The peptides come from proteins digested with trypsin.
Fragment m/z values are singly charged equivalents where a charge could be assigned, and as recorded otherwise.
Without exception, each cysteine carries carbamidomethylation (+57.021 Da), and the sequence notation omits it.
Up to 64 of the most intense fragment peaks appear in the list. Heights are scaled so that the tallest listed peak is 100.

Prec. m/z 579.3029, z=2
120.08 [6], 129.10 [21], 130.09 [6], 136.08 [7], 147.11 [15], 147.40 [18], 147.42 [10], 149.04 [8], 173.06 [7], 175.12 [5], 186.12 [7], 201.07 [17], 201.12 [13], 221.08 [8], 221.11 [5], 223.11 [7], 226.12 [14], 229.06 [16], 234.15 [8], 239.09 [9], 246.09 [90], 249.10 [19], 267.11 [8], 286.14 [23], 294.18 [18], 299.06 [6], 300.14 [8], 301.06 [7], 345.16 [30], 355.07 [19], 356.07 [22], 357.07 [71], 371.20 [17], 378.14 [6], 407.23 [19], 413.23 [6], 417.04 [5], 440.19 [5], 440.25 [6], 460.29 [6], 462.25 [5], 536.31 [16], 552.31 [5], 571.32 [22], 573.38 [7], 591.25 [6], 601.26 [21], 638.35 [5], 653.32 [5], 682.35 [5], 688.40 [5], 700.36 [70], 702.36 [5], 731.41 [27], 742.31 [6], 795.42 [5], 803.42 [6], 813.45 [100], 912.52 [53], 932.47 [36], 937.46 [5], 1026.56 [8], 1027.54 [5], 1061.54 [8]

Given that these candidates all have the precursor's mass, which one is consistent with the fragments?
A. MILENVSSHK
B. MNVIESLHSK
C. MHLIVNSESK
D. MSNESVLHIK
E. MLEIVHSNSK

The answer is MNVIESLHSK, option B.

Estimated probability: 99%
Assigned peaks:
mz,ion
813.45,y7
246.09,b2
700.36,y6
912.52,y8
345.16,b3
571.32,y5
129.10,y1-H2O
407.23,y7^2
371.20,y3
229.06,b2-NH3
147.11,y1
201.12,int(SL)
1026.56,y9
234.15,y2
130.09,y1-NH3
682.35,y6-H2O